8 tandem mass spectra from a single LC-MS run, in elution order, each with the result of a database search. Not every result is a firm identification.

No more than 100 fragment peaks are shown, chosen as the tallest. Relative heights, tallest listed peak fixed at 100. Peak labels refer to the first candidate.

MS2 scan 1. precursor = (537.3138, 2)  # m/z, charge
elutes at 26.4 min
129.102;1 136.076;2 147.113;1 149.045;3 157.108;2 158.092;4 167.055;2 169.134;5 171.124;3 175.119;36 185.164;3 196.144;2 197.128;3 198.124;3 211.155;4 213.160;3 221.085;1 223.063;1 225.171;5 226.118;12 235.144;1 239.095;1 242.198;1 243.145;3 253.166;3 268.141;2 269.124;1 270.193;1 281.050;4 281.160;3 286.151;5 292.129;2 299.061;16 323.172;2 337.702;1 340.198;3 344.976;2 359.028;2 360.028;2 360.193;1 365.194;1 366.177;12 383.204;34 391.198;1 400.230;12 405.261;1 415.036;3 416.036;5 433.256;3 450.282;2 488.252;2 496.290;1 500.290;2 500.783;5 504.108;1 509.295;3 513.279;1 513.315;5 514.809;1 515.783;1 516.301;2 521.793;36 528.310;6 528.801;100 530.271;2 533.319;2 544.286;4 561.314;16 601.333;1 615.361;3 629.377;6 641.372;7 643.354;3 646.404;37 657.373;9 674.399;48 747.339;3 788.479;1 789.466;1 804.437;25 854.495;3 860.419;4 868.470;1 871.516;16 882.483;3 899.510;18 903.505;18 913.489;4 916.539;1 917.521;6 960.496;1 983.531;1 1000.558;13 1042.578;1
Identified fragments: 175.119 [y1 +R], 400.230 [y3 +PQ], 513.315 [y4 +I], 641.372 [y5 +Q], 804.437 [y6 +Y], 903.505 [y7 +V], 270.193 [b2 +R[Methyl]V], 433.256 [b3 +Y], 561.314 [b4 +Q], 281.160 [b4(2+)], 674.399 [b5 +I], 337.702 [b5(2+)], 899.510 [b7 +PQ], 157.108 [y1-H2O], 158.092 [y1-NH3], 286.151 [y2-NH3], 383.204 [y3-NH3], 496.290 [y4-NH3], 253.166 [b2-NH3], 544.286 [b4-NH3], 657.373 [b5-NH3], 882.483 [b7-NH3], 242.198 [a2], 405.261 [a3], 533.319 [a4], 646.404 [a5], 871.516 [a7], 528.310 [precursor-H2O(2+)], 528.801 [precursor-NH3(2+)], 198.124 [int. PQ-CO], 226.118 [int. PQ], 292.129 [int. YQ], 391.198 [int. VYQ], 136.076 [Y immonium]
Rank 1: R[Methyl]VYQIPQR, 90%
Mods: methylation on R1; Molecular formula: C48H80N16O12; Calculated monoisotopic mass: 1072.6142 Da; Explained intensity: 67%; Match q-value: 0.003; Source protein: Kinesin-like protein KIF1C (KIF1C, O43896); Protein positions: 724-731

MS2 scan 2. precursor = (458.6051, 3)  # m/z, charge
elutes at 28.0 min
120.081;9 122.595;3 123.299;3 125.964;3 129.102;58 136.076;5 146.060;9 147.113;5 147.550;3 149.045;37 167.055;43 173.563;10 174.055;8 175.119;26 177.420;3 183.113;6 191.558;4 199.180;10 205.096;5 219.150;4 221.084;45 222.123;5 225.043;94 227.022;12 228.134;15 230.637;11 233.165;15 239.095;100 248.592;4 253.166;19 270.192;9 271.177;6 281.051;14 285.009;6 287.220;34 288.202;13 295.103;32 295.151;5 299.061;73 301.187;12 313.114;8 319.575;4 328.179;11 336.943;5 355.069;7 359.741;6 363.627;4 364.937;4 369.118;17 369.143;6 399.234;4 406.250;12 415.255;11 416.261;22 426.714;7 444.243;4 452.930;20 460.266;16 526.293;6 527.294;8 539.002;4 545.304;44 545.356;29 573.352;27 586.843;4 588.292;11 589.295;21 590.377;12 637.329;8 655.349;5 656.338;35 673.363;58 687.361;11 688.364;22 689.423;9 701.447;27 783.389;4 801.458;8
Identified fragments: 175.119 [y1 +R], 288.202 [y2 +L], 416.261 [y3 +Q], 545.304 [y4 +E], 673.363 [y5 +Q], 801.458 [y6 +K], 270.192 [b2 +LR], 460.266 [b3 +W[Trp->Kynurenin]], 230.637 [b3(2+)], 573.352 [b4 +L], 701.447 [b5 +K], 415.255 [b6(2+) +Q], 271.177 [y2-NH3], 399.234 [y3-NH3], 527.294 [y4-H2O], 655.349 [y5-H2O], 656.338 [y5-NH3], 328.179 [y5-H2O(2+)], 253.166 [b2-NH3], 222.123 [b3-NH3(2+)], 406.250 [b6-H2O(2+)], 545.356 [a4], 452.930 [precursor-NH3(3+)]
Rank 1: LRW[Trp->Kynurenin]LKQEQLR, 90%
Mods: oxidation to kynurenine on W3; Molecular formula: C61H104N20O16; Calculated monoisotopic mass: 1372.7939 Da; Explained intensity: 33%; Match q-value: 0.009; Source protein: Kinesin-like protein KIF1C (KIF1C, O43896); Protein positions: 939-948

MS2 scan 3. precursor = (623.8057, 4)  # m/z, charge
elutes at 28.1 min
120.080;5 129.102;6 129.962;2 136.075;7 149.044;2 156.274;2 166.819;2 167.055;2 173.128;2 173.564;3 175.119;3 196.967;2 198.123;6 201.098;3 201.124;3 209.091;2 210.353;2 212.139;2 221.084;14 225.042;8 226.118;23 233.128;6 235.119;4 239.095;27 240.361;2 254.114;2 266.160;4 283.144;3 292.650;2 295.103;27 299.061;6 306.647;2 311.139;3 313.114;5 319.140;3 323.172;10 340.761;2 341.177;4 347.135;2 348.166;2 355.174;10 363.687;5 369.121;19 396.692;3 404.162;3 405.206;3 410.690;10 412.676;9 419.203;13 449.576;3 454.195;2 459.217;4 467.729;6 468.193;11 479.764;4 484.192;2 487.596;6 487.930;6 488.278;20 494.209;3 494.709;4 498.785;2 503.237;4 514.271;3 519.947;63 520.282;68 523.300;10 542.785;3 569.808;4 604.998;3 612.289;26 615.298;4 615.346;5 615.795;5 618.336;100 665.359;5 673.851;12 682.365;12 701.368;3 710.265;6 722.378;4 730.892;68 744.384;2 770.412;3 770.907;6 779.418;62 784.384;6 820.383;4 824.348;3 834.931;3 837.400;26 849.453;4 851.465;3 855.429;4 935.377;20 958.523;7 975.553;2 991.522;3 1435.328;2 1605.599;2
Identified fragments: 175.119 [y1 +R], 523.300 [y5], 975.553 [y9], 488.278 [y9(2+)], 569.808 [y10(2+) +Y], 618.336 [y11(2+) +P], 682.365 [y12(2+) +Q], 730.892 [y13(2+) +P], 487.596 [y13(3+)], 779.418 [y14(2+) +P], 519.947 [y14(3+)], 266.160 [b2 +KH], 710.265 [b5 +NS[Phospho]Y], 404.162 [b6(2+) +P], 935.377 [b7 +Q], 468.193 [b7(2+)], 958.523 [y9-NH3], 479.764 [y9-NH3(2+)], 673.851 [y12-NH3(2+)], 722.378 [y13-NH3(2+)], 770.907 [y14-NH3(2+)], 834.931 [y15-NH3(2+)], 612.289 [b5-H3PO4], 306.647 [b5-H3PO4(2+)], 355.174 [b6-H3PO4(2+)], 837.400 [b7-H3PO4], 419.203 [b7-H3PO4(2+)], 467.729 [b8-H3PO4(2+)], 198.123 [int. PQ-CO], 226.118 [int. PQ], 323.172 [int. PQP], 136.075 [Y immonium], 487.930 [y13(3+) iso1], 520.282 [y14(3+) iso1]
Rank 1: KHNS[Phospho]YPQPPQPYPAQRPPGPR, 95%
Mods: phosphorylation on S4; Molecular formula: C109H163N34O32P; Calculated monoisotopic mass: 2491.1910 Da; Explained intensity: 68%; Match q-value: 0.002; Source protein: Kinesin-like protein KIF1C (KIF1C, O43896); Protein positions: 1057-1077

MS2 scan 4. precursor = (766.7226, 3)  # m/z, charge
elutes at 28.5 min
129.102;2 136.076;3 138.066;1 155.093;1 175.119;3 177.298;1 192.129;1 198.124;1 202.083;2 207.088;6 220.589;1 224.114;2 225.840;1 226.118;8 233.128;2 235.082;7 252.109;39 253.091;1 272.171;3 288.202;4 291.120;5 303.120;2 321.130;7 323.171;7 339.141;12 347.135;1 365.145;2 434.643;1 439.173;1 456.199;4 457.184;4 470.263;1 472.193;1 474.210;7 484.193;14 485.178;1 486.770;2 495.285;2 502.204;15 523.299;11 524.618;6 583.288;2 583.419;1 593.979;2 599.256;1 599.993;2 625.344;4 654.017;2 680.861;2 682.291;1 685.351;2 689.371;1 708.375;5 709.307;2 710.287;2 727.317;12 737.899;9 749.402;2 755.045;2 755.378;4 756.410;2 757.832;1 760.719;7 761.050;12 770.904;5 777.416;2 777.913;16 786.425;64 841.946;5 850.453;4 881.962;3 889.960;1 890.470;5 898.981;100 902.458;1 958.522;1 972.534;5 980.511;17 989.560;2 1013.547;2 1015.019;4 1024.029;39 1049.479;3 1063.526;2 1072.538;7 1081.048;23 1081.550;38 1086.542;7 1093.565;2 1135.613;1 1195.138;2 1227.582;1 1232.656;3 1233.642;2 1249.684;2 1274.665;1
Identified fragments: 175.119 [y1 +R], 272.171 [y2 +P], 523.299 [y5 +PPG], 989.560 [y9], 495.285 [y9(2+)], 1249.684 [y11 +PY], 625.344 [y11(2+)], 689.371 [y12(2+) +Q], 737.899 [y13(2+) +P], 786.425 [y14(2+) +P], 850.453 [y15(2+) +Q], 898.981 [y16(2+) +P], 980.511 [y17(2+) +Y], 1024.029 [y18(2+) +S], 1081.048 [y19(2+) +N], 252.109 [b2 +HN], 339.141 [b3 +S], 502.204 [b4 +Y], 599.256 [b5 +P], 727.317 [b6 +Q], 1049.479 [b9 +PPQ], 972.534 [y9-NH3], 486.770 [y9-NH3(2+)], 1232.656 [y11-NH3], 680.861 [y12-NH3(2+)], 777.913 [y14-NH3(2+)], 841.946 [y15-NH3(2+)], 890.470 [y16-NH3(2+)], 1015.019 [y18-H2O(2+)], 1072.538 [y19-NH3(2+)], 235.082 [b2-NH3], 321.130 [b3-H2O], 484.193 [b4-H2O], 485.178 [b4-NH3], 709.307 [b6-H2O], 710.287 [b6-NH3], 224.114 [a2], 474.210 [a4], 760.719 [precursor-H2O(3+)], 761.050 [precursor-NH3(3+)], 198.124 [int. PQ-CO], 202.083 [int. NS], 226.118 [int. PQ], 323.171 [int. PQP], 347.135 [int. NSY-H2O], 365.145 [int. NSY], 583.288 [int. PPQPY], 136.076 [Y immonium], 1081.550 [y19(2+) iso1]
Rank 1: HNSYPQPPQPYPAQR[Methyl]PPGPR, 85%; or something unlisted, 15%
Mods: methylation on R15; Molecular formula: C104H152N32O28; Calculated monoisotopic mass: 2297.1454 Da; Explained intensity: 84%; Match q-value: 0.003; Source protein: Kinesin-like protein KIF1C (KIF1C, O43896); Protein positions: 1058-1077

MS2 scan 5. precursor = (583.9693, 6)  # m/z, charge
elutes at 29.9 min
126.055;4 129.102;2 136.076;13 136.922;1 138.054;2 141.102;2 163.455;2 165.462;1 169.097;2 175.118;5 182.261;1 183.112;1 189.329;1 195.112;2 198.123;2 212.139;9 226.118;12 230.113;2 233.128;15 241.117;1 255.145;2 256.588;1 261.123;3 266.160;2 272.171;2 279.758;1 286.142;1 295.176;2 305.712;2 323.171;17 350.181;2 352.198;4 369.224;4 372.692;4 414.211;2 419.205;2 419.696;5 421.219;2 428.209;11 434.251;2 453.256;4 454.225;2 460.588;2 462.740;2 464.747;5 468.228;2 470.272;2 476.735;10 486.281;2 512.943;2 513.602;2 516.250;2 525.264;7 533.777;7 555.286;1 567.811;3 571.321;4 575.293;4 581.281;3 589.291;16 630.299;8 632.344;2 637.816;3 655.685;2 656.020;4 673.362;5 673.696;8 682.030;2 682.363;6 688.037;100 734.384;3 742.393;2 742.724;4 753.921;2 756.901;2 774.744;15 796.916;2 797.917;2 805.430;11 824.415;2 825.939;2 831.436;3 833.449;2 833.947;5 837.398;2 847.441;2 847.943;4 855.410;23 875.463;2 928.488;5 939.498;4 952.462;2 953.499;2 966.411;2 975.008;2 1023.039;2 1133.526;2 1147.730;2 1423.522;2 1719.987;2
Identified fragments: 175.118 [y1 +R], 272.171 [y2 +P], 369.224 [y3 +P], 470.272 [y4 +T], 571.321 [y5 +T], 734.384 [y6 +Y], 831.436 [y7 +P], 928.488 [y8 +P], 464.747 [y8(2+)], 756.901 [y13(2+)], 805.430 [y14(2+) +P], 655.685 [y17(3+) +AQR], 688.037 [y18(3+) +P], 742.393 [y19(3+) +Y], 774.744 [y20(3+) +P], 266.160 [b2 +KH], 630.299 [b5 +NSY], 855.410 [b7 +PQ], 428.209 [b7(2+)], 952.462 [b8 +P], 476.735 [b8(2+)], 525.264 [b9(2+) +P], 589.291 [b10(2+) +Q], 637.816 [b11(2+) +P], 255.145 [y2-NH3], 352.198 [y3-NH3], 796.916 [y14-NH3(2+)], 1023.039 [y18-NH3(2+)], 837.398 [b7-H2O], 419.205 [b7-H2O(2+)], 419.696 [b7-NH3(2+)], 141.102 [int. PA-CO], 169.097 [int. PA], 195.112 [int. PP], 198.123 [int. PQ-CO], 226.118 [int. PQ], 233.128 [int. YP-CO], 261.123 [int. YP], 323.171 [int. PQP], 453.256 [int. PAQR], 682.363 [int. PPGPR[Methyl]Y], 136.076 [Y immonium], 656.020 [y17(3+) iso1], 742.724 [y19(3+) iso1]
Rank 1: KHNSYPQPPQPYPAQRPPGPR[Methyl]YPPYTTPPR, 80%; or something unlisted, 20%

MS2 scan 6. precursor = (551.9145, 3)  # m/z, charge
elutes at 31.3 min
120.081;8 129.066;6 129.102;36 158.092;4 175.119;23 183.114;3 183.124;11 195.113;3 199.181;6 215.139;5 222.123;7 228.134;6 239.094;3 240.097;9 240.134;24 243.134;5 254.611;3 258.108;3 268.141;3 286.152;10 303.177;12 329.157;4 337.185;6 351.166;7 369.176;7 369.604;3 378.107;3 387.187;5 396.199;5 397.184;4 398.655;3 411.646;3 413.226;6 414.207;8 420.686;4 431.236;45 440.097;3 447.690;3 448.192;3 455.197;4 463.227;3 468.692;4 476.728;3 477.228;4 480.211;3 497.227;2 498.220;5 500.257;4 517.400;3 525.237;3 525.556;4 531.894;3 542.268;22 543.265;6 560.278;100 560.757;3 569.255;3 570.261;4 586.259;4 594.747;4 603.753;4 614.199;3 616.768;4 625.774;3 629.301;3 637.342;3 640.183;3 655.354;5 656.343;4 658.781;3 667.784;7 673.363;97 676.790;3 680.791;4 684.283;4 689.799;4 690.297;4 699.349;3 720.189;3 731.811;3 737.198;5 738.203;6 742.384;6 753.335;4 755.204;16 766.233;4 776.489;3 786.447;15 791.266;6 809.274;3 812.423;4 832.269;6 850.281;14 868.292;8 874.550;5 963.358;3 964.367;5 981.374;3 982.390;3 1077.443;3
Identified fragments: 175.119 [y1 +R], 303.177 [y2 +Q], 431.236 [y3 +Q], 560.278 [y4 +E], 673.363 [y5 +L], 337.185 [y5(2+)], 786.447 [y6 +L], 387.187 [b3 +EKE], 755.204 [b6 +EAD[Cation:Fe]], 378.107 [b6(2+)], 868.292 [b7 +L], 981.374 [b8 +L], 158.092 [y1-NH3], 286.152 [y2-NH3], 413.226 [y3-H2O], 414.207 [y3-NH3], 542.268 [y4-H2O], 655.354 [y5-H2O], 656.343 [y5-NH3], 525.237 [y8-H2O(2+)], 560.757 [y9-H2O(2+)], 689.799 [y11-H2O(2+)], 240.134 [b2-H2O], 369.176 [b3-H2O], 498.220 [b4-H2O], 569.255 [b5-H2O], 737.198 [b6-H2O], 850.281 [b7-H2O], 963.358 [b8-H2O], 215.139 [int. LE-CO], 240.097 [int. EQ-H2O], 243.134 [int. LE], 258.108 [int. EQ], 690.297 [y11-H2O(2+) iso1]
Rank 1: EKEEADLLLEQQR with an iron(III) ion in place of three protons (+52.911 Da); the site is not settled, 90%

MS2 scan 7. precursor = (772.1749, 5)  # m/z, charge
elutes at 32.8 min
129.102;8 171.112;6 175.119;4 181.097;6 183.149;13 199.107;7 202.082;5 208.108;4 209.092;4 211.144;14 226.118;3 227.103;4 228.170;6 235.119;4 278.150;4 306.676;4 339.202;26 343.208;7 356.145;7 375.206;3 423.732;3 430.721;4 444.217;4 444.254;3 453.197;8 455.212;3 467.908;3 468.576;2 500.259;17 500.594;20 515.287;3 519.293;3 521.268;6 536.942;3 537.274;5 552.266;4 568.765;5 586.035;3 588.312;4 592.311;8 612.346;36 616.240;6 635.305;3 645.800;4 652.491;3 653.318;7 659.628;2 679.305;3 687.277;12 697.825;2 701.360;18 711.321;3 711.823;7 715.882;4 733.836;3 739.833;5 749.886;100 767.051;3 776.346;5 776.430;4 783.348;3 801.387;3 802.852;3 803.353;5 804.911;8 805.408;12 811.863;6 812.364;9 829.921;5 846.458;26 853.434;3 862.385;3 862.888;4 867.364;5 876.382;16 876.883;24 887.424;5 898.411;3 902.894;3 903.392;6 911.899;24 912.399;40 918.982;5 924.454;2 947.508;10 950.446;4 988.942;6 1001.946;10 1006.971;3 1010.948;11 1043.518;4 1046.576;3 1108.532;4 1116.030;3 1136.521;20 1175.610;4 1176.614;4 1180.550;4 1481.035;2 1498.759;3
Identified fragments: 175.119 [y1 +R], 343.208 [y3 +PA], 444.254 [y4 +T], 612.346 [y6 +PA], 306.676 [y6(2+)], 375.206 [y7(2+) +H], 846.458 [y8 +P], 423.732 [y8(2+)], 947.508 [y9 +T], 1046.576 [y10 +V], 1175.610 [y11 +E], 588.312 [y11(2+)], 701.360 [y13(2+) +PE], 467.908 [y13(3+)], 1498.759 [y14 +P], 749.886 [y14(2+)], 500.259 [y14(3+)], 918.982 [y17(2+) +PLQ], 202.082 [b2 +SN], 950.446 [b8], 1136.521 [b9 +W], 568.765 [b9(2+)], 645.800 [b11(2+) +PG], 711.321 [b12(2+) +M], 739.833 [b13(2+) +G], 783.348 [b14(2+) +S], 811.863 [b15(2+) +G], 876.382 [b16(2+) +E], 911.899 [b17(2+) +A], 1010.948 [b19(2+) +PT], 804.911 [y15-H2O(2+)], 805.408 [y15-NH3(2+)], 802.852 [b15-H2O(2+)], 803.353 [b15-NH3(2+)], 902.894 [b17-H2O(2+)], 903.392 [b17-NH3(2+)], 1001.946 [b19-H2O(2+)], 1108.532 [a9], 171.112 [int. PT-CO], 181.097 [int. PT-H2O], 183.149 [int. PL-CO], 199.107 [int. PT], 209.092 [int. PE-H2O], 211.144 [int. PL], 226.118 [int. PQ], 227.103 [int. PE], 235.119 [int. PH], 339.202 [int. PLQ], 356.145 [int. PEE], 453.197 [int. PPEE], 455.212 [int. PEEV], 552.266 [int. PPEEV], 653.318 [int. PPEEVT], 500.594 [y14(3+) iso1], 812.364 [b15(2+) iso1], 876.883 [b16(2+) iso1], 912.399 [b17(2+) iso1], 1176.614 [y11 iso1]
Rank 1: SNPQHR[Methyl]ESWPGMGSGEAPTPLQPPEEVTPHPATPAR, 55%; or SNPQHRE[Methyl]SWPGMGSGEAPTPLQPPEEVTPHPATPAR, 25%; or something unlisted, 20%
Source protein: Kinesin-like protein KIF1C (KIF1C, O43896); Protein positions: 983-1018

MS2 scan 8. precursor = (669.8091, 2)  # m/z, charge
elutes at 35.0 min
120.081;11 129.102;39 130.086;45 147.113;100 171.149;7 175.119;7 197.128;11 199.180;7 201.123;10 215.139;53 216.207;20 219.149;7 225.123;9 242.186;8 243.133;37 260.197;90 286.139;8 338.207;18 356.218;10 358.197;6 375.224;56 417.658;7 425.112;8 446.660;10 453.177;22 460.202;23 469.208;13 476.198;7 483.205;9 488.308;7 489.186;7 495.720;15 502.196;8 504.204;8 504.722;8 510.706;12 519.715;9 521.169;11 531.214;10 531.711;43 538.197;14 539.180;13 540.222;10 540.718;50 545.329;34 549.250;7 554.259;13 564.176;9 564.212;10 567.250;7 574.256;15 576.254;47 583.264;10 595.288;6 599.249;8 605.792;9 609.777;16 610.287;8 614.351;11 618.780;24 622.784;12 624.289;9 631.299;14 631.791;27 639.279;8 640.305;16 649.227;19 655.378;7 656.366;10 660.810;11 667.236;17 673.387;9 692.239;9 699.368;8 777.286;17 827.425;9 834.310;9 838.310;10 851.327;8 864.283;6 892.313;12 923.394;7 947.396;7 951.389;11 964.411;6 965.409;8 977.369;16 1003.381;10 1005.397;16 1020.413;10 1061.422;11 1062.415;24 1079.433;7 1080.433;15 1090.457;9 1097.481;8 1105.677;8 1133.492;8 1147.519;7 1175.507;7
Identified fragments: 147.113 [y1 +K], 260.197 [y2 +I], 375.224 [y3 +D], 488.308 [y4 +I], 545.329 [y5 +G], 673.387 [y6 +Q], 243.133 [b2 +EL], 356.218 [b3 +L], 129.102 [y1-H2O], 130.086 [y1-NH3], 242.186 [y2-H2O], 358.197 [y3-NH3], 655.378 [y6-H2O], 656.366 [y6-NH3], 225.123 [b2-H2O], 338.207 [b3-H2O], 215.139 [a2], 660.810 [precursor-H2O(2+)], 286.139 [int. GID]
Rank 1: ELLEQQGIDIK, carrying an iron(III) ion in place of three protons (+52.911 Da) at an undetermined site, 90%
Source protein: Kinesin-like protein KIF1C (KIF1C, O43896); Protein positions: 630-640

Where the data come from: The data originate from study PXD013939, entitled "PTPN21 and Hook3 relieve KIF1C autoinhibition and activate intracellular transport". The sample comes from Homo sapiens. Crosslinking mass spectrometry of purified recombinant human KIF1C-GFP to probe intramolecular autoinhibitory contacts between motor domain and stalk. KIF1C was crosslinked alone at physiological salt, alone at high salt, or together with the PTPN21 FERM domain, using BS3 or EDC crosslinkers. Sample conditions: material: purified recombinant KIF1C-GFP; treatment: none (KIF1C alone); salt: 500 mM NaCl. Proteolysis was carried out with trypsin. Spectra from Orbitrap Fusion.